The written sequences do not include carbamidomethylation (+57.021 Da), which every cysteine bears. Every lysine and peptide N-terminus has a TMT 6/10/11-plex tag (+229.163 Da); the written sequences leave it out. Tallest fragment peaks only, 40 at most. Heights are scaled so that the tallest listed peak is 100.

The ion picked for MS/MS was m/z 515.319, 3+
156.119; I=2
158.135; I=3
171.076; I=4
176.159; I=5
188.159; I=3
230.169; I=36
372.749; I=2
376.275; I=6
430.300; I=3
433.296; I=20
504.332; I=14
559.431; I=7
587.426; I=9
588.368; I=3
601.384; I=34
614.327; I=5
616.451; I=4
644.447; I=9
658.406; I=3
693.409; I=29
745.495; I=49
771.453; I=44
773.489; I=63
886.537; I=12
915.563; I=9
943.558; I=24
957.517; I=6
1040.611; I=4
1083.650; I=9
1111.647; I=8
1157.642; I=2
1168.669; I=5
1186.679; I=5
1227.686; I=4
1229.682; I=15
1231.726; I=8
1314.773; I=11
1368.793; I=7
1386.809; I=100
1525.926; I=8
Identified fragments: y1 (376.28), y2 (433.30), y3 (504.33), y4 (601.38), y5 (658.41), y6 (771.45), y8 (957.52), b1 (587.43), b2 (644.45), b3 (773.49), b4 (886.54), b5 (943.56), b6 (1040.61), b7 (1111.65), b8 (1168.67), a1 (559.43), a2 (616.45), a3 (745.50), a5 (915.56), a7 (1083.65), int P[Oxidation]G (171.08), tag ion (230.17)
Sequence: KGEP[Oxidation]GPAGK
Est. probability: 90%
Elemental formula: C60[13C]12H121N14[15N]3O19 | Calculated monoisotopic mass: 1542.9338 Da | Share of listed intensity explained: 64% | Bond coverage: 8 of 8 | Residues whose order the peaks leave open: none

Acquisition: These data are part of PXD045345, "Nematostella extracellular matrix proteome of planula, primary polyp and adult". Organism(s): Nematostella vectensis. Sample details: material: decellularized mesoglea (extracellular matrix). Cleavage enzyme: trypsin. Spectra from Q Exactive.